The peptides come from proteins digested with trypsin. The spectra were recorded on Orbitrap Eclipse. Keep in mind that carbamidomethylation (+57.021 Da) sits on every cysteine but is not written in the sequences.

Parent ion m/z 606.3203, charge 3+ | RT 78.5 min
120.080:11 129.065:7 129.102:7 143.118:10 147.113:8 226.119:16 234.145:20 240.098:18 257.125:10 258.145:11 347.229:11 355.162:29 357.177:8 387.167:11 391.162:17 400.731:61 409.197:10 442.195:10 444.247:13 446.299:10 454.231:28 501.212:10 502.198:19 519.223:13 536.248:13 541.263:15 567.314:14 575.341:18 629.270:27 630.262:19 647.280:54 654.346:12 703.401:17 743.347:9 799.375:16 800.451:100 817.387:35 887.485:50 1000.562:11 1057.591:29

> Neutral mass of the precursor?
Result 1815.939 Da; calc: (m/z − 1.00728) × 3.

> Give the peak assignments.
y1 +K at 147.113; y2 +S at 234.145; y3 +I at 347.229; y4 +V at 446.299; y5 +E at 575.341; y6 +Q at 703.401; y7 +P at 800.451; y7^2 at 400.731; y8 +S at 887.485; y8^2 at 444.247; y9 +L at 1000.562; y10 +G at 1057.591; b2 +QQ at 257.125; b4 +FD at 519.223; b5 +Q at 647.280; b7 +IG at 817.387; y1-18 at 129.102; b2-17 at 240.098; b3-17 at 387.167; b4-18 at 501.212; b4-17 at 502.198; b5-18 at 629.270; b7-18 at 799.375; internal-PQ at 226.119; internal-GLS at 258.145; internal-PQE at 355.162; internal-DQI at 357.177; internal-QFD at 391.162; internal-SPQE at 442.195; internal-PQEV at 454.231; internal-PQEVI at 567.314; internal-PQEVIS at 654.346; immonium F at 120.080

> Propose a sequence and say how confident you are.
QQFDQIGLSPQEVISK
How sure: confident

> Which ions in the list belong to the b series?
b2, b4, b5 and b7.